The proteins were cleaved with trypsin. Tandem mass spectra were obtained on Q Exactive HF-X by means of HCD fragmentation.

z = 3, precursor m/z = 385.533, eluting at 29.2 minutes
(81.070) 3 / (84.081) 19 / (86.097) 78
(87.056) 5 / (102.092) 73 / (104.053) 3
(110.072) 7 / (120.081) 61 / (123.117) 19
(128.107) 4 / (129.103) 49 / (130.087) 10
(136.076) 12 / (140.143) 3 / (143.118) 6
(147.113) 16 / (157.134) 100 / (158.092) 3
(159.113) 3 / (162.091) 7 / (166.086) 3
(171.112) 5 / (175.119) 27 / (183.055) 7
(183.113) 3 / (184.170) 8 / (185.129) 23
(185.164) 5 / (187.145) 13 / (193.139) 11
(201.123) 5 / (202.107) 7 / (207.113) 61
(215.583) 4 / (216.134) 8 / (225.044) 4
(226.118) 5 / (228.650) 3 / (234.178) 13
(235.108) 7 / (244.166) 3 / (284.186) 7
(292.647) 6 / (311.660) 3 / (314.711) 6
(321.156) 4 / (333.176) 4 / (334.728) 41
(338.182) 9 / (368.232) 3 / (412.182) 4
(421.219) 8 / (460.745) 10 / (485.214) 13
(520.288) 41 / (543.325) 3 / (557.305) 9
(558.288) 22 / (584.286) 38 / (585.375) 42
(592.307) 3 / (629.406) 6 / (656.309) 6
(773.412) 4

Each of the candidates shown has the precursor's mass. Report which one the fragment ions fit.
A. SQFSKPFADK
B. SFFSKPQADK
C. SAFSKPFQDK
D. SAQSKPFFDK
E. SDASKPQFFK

Answer: B

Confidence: high
Fragment assignments:
147.11  y(1)
333.18  y(3)
558.29  y(5)
773.41  y(7)
460.75  y(8) 2+
235.11  b(2)
129.10  y(1)-H2O
130.09  y(1)-NH3
207.11  a(2)
84.08  immonium K-NH3
120.08  immonium F